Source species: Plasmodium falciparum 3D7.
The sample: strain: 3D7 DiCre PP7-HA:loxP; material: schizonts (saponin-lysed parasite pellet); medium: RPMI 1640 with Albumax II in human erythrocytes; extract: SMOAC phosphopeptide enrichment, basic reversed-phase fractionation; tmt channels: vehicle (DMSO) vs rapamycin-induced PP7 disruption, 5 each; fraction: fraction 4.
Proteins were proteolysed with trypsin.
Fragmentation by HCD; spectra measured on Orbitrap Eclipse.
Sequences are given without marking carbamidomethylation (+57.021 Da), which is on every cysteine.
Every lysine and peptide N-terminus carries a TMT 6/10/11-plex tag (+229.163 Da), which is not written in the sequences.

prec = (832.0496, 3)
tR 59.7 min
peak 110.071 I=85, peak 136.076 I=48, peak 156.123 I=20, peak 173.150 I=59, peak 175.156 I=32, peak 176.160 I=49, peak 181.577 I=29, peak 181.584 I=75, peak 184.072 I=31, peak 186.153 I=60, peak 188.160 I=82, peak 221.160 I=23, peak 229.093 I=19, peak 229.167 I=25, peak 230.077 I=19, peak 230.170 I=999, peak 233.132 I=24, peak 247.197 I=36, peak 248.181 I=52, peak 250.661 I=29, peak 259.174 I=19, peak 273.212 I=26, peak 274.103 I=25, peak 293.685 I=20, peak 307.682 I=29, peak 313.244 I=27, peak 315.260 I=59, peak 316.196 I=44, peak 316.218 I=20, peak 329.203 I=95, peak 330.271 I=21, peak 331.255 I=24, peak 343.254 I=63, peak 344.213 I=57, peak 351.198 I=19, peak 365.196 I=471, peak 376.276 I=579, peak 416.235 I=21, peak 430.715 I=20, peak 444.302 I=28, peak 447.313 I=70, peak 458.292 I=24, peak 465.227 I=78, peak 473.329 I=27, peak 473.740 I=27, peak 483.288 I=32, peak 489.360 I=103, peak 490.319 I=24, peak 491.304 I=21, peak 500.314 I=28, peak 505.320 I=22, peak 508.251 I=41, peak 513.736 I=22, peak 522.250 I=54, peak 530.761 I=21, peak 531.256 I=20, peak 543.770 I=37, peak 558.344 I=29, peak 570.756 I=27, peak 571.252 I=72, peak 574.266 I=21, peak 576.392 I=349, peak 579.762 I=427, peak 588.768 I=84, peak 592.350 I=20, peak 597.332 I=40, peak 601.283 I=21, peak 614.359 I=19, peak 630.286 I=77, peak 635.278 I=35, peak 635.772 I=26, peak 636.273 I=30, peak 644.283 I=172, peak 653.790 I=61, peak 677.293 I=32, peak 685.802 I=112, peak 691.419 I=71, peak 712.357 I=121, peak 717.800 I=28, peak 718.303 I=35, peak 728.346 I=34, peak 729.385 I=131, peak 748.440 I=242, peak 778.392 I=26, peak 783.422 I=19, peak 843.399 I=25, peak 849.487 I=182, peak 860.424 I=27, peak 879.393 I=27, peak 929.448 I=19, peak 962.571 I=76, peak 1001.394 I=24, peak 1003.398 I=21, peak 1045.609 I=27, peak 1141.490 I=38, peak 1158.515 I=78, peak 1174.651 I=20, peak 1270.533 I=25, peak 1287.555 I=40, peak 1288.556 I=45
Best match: NRNDMS[Phospho]NDEM[Oxidation]LTGDSIK, confident, 99%
PTMs: phosphorylation on S6 and oxidation on M10
Elemental formula: C91[13C]8H167N26[15N]2O40PS2
Error: -0.5 ppm
Intensity explained: 66%
Protein match: WD repeat-containing protein, putative (PF3D7_1228800, Q8I5D0)
Position in protein: 1073-1089
Fragment ions: 230.077 -> internal ND, 230.170 -> whole tag, 250.661 -> b2++, 274.103 -> internal TGD, 307.682 -> b3++, 316.218 -> a1+, 344.213 -> b1+, 365.196 -> b4++, 376.276 -> y1+, 430.715 -> b5++, 465.227 -> b6-H3PO4++, 483.288 -> b2-NH3+, 489.360 -> y2+, 500.314 -> b2+, 522.250 -> b7-H3PO4++, 576.392 -> y3+, 579.762 -> b8-H3PO4++, 597.332 -> b3-NH3+, 614.359 -> b3+, 644.283 -> b9-H3PO4++, 691.419 -> y4+, 712.357 -> b4-NH3+, 717.800 -> b10-H3PO4++, 718.303 -> b10-H3PO4++ iso1, 729.385 -> b4+, 748.440 -> y5+, 843.399 -> b5-NH3+, 849.487 -> y6+, 860.424 -> b5+, 929.448 -> b6-H3PO4+, 962.571 -> y7+, 1003.398 -> b15++, 1045.609 -> y8-CH4SO+, 1158.515 -> b8-H3PO4+, 1174.651 -> y9-CH4SO+, 1287.555 -> b9-H3PO4+, 1288.556 -> b9-H3PO4+ iso1